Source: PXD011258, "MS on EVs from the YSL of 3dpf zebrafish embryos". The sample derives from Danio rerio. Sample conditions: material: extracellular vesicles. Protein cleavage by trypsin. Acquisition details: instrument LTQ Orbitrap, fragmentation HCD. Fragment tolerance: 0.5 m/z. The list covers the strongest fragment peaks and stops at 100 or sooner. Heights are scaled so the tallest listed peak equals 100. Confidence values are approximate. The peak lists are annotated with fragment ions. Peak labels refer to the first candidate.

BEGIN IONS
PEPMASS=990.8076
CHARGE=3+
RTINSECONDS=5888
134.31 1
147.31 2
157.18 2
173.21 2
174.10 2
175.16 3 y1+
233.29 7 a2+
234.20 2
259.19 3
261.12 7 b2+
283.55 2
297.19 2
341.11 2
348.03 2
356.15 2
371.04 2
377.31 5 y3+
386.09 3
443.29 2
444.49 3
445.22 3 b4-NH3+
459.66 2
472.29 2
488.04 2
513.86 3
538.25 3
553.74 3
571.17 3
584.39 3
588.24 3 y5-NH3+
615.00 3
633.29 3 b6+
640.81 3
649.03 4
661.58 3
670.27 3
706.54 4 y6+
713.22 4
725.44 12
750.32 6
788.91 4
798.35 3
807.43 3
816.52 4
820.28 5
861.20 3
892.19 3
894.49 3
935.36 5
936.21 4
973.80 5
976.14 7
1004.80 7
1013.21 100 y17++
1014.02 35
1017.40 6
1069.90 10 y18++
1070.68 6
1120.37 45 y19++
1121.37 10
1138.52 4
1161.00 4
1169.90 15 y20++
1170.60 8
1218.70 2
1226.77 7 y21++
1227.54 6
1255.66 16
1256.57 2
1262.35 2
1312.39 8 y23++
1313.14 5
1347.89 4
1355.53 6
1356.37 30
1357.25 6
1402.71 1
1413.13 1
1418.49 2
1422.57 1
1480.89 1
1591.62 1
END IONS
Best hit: FLSNGNVTIPGQQDRDMYVETVEAMR (0.99)
Calculated mass: 2969.4011 Da | Explained intensity: 41% | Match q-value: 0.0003 | Taxon: Danio rerio